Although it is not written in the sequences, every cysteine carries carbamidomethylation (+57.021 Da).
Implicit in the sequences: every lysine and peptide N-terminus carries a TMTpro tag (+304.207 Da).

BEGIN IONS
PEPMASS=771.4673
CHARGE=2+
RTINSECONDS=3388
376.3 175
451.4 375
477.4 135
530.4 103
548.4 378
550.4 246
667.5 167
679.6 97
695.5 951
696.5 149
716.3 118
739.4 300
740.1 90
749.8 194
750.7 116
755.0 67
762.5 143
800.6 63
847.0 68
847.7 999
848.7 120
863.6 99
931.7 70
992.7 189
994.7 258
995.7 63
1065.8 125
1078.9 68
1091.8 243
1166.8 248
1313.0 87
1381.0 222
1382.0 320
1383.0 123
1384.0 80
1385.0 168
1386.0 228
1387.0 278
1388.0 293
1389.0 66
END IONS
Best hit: ATAFPAEVK [99%]
Modified residues: only the fixed ones | Monoisotopic mass: 1540.9110 Da | Intensity explained: 64% | Cleavages seen: 7 of 8 | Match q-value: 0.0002 | Species: Homo sapiens
Fragment assignments: y5 (847.7), b4 (695.5), b3 (548.4), y1 (451.4), y6 (994.7), y8 (1166.8), y2 (550.4), b8 (1091.8), b7 (992.7), b1 (376.3), a4 (667.5), b4 isotope (696.5), precursor-H2O(2+) (762.5), b2 (477.4), y7 (1065.8), y5 isotope (848.7), b3-H2O (530.4), b6 (863.6), y3 (679.6), y6 isotope (995.7)

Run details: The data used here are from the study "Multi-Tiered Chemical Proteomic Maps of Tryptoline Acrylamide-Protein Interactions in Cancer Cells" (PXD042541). The material is from Homo sapiens. Conditions of this sample: strain: Ramos; material: cells. The digest was prepared with trypsin. The data were collected using CID fragmentation. The fragment scans are low resolution (about ±0.5 m/z).